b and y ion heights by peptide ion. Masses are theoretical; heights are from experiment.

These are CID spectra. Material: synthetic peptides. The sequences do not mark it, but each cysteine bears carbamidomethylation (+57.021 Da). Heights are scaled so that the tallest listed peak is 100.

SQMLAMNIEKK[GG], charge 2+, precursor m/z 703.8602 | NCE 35
[216.098,21] = b2
[261.156,27] = y1
[347.138,37] = b3
[373.214,3] = y5 2+
[389.251,40] = y2
[438.734,1] = y6 2+
[460.222,14] = b4
[474.253,2] = y7 2+
[518.293,39] = y3
[531.260,27] = b5
[573.786,5] = b10 2+
[596.315,32] = y9 2+
[631.377,34] = y4
[660.344,4] = y10 2+
[662.300,16] = b6
[745.420,69] = y5
[776.343,7] = b7
[876.461,93] = y6
[889.427,25] = b8
[947.498,100] = y7
[1018.470,19] = b9
[1060.582,36] = y8
[1146.565,18] = b10
[1191.622,33] = y9

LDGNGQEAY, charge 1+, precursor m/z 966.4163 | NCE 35
[382.161,4] = y3
[400.183,2] = b4
[457.204,4] = b5
[510.219,5] = y4
[567.241,28] = y5
[585.263,23] = b6
[681.284,5] = y6
[714.305,46] = b7
[738.305,41] = y7
[785.342,100] = b8
[853.332,6] = y8

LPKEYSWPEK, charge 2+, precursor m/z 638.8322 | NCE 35
[211.144,2] = b2
[276.155,1] = y2
[339.239,5] = b3
[373.208,20] = y3
[468.282,7] = b4
[469.716,2] = y7 2+
[533.764,69] = y8 2+
[559.287,6] = y4
[565.779,3] = b9 2+
[582.290,100] = y9 2+
[631.345,19] = b5
[646.320,5] = y5
[718.377,3] = b6
[809.383,19] = y6
[904.456,21] = b7
[938.425,28] = y7
[1001.509,1] = b8
[1066.520,14] = y8
[1130.552,8] = b9
[1163.573,3] = y9

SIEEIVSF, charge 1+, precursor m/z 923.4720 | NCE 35
[330.166,2] = b3
[459.209,19] = b4
[465.271,2] = y4
[572.293,58] = b5
[594.313,3] = y5
[671.361,100] = b6
[723.356,6] = y6
[758.393,79] = b7

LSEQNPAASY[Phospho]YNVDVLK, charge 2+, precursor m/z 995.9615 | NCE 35
[359.265,6] = y3
[458.225,5] = b4
[474.292,16] = y4
[572.267,21] = b5
[573.361,9] = y5
[669.320,2] = b6
[687.404,8] = y6
[710.331,11] = y12 2+
[740.357,8] = b7
[767.353,6] = y13 2+
[811.394,21] = b8
[831.382,8] = y14 2+
[850.467,19] = y7
[895.904,4] = y15 2+
[898.427,5] = b9
[939.419,7] = y16 2+
[1093.497,19] = y8
[1141.456,5] = b10
[1180.529,63] = y9
[1251.566,37] = y10
[1304.520,6] = b11
[1322.603,10] = y11
[1418.562,2] = b12
[1419.656,100] = y12
[1517.631,13] = b13
[1533.698,20] = y13
[1632.658,4] = b14
[1731.726,5] = b15
[1844.810,2] = b16

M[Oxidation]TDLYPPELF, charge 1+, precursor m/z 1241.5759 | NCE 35
[505.266,3] = y4
[602.318,100] = y5
[640.265,2] = b5
[737.317,1] = b6
[765.382,8] = y6
[963.413,5] = b8
[1076.497,22] = b9

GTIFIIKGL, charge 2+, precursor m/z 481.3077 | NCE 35
[159.076,4] = b2
[189.123,39] = y2
[272.160,9] = b3
[317.218,44] = y3
[345.731,3] = y6 2+
[387.250,9] = b7 2+
[402.273,63] = y7 2+
[415.760,7] = b8 2+
[419.229,27] = b4
[430.302,70] = y4
[452.797,71] = y8 2+
[532.313,40] = b5
[543.386,60] = y5
[645.397,58] = b6
[690.455,100] = y6
[773.492,56] = b7
[803.539,13] = y7
[830.513,14] = b8

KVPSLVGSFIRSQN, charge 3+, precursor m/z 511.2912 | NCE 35
[228.171,3] = b2
[309.172,5] = y5 2+
[312.708,3] = b6 2+
[341.218,3] = b7 2+
[348.151,7] = y3
[382.706,8] = y6 2+
[384.734,8] = b8 2+
[412.255,1] = b4
[426.222,5] = y7 2+
[454.733,14] = y8 2+
[458.269,22] = b9 2+
[504.252,16] = y4
[525.340,6] = b5
[592.861,18] = b11 2+
[617.337,47] = y5
[624.408,10] = b6
[636.377,7] = b12 2+
[652.852,7] = y12 2+
[681.429,4] = b7
[700.406,100] = b13 2+
[702.386,3] = y13 2+
[764.405,6] = y6
[768.461,5] = b8
[851.437,1] = y7
[908.458,2] = y8
[915.530,4] = b9

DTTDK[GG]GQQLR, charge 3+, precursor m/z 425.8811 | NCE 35
[175.119,3] = y1
[208.634,1] = y3 2+
[217.082,16] = b2
[272.664,3] = y4 2+
[288.203,7] = y2
[301.174,8] = y5 2+
[338.151,2] = b5 2+
[366.662,4] = b6 2+
[416.262,23] = y3
[422.243,1] = y6 2+
[433.157,1] = b4
[479.757,16] = y7 2+
[494.720,3] = b8 2+
[530.281,100] = y8 2+
[544.320,6] = y4
[551.262,2] = b9 2+
[580.805,1] = y9 2+
[601.342,7] = y5
[675.294,2] = b5